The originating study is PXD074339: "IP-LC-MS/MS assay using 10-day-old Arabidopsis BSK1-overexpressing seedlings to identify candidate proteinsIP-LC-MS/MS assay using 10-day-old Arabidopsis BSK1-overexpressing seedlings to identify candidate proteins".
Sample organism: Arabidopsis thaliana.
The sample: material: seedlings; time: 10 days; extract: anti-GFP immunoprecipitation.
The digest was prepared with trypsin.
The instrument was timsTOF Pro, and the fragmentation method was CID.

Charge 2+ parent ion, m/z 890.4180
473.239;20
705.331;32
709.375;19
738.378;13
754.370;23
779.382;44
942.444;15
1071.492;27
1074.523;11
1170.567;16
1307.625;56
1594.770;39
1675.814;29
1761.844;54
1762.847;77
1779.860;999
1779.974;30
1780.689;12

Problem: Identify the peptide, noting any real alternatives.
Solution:
- NASVTHVEYC(+57.02)TTLER [0.99]

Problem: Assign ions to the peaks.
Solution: b5 = 473.239, b7 = 709.375, y12^2 = 754.370, y6 = 779.382, y7 = 942.444, y8 = 1071.492, y9 = 1170.567, y10 = 1307.625, y13 = 1594.770, prec = 1779.860